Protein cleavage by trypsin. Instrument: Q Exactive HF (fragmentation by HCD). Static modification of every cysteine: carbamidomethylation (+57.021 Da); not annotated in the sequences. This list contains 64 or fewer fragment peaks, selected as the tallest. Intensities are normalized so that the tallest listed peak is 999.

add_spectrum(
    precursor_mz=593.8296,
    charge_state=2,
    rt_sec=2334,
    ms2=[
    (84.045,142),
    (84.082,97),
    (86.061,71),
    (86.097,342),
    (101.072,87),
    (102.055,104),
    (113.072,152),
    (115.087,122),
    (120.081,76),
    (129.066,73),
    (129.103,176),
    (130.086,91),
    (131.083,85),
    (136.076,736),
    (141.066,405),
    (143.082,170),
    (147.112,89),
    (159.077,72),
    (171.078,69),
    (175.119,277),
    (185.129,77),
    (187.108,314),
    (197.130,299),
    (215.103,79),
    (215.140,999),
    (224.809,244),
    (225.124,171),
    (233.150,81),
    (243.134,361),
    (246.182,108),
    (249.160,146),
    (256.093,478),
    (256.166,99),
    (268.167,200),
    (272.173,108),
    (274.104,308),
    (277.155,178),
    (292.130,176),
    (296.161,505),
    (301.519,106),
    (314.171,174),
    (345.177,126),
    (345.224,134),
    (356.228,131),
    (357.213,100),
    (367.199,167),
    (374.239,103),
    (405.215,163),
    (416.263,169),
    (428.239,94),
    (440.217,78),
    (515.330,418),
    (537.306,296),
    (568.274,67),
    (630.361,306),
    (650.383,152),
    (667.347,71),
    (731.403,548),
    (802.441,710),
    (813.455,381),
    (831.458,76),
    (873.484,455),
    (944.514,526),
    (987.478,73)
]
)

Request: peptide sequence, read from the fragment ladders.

The uncharged mass of the precursor at m/z 593.8296 (2+) is 1185.645 Da.

y series, C-terminal end first, starting from the mass of water plus a proton (19.018):
y1 175.119: +156.101 = R
y3 345.224: +170.105 = tentatively A + V, or G + L/I, order unknown
y4 416.263: +71.039 = A
y5 515.330: +99.067 = V
y6 630.361: +115.031 = D
y7 731.403: +101.042 = T
y8 802.441: +71.038 = A
y9 873.484: +71.043 = A
y10 944.514: +71.030 = A
Last y ion to MH+: 242.14 = tentatively E + L/I, or K + N, order unknown

b-ion ladder, read starting at the N-terminus, from a single proton (1.007):
b2 243.134: +242.127 = tentatively E + L/I, or K + N, order unknown
b3 314.171: +71.037 = A

From these steps alone: [242.127 Da]AAATDVA[170.105 Da]R.

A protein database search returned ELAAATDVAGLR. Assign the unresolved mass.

242.127 = EL (calculated 242.127)
170.105 = GL (calculated 170.106)
Total: 1185.635 Da calculated, 1185.645 Da from the precursor.

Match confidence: 0.99
Fragment matches: 84.045 E-H2O immonium | 86.097 L/I immonium | 101.072 int. AG-CO | 102.055 a1 | 115.087 int. AA-CO | 129.066 int. AG | 143.082 int. AA | 175.119 y1 | 185.129 int. LA | 187.108 int. DV-CO | 215.103 int. DV | 215.140 a2 | 225.124 b2-H2O | 243.134 b2 | 256.166 int. LAA | 296.161 b3-H2O | 314.171 b3 | 345.224 y3 | 367.199 b4-H2O | 416.263 y4 | 428.239 y9-H2O++ | 515.330 y5 | 630.361 y6 | 731.403 y7 | 802.441 y8 | 873.484 y9 | 944.514 y10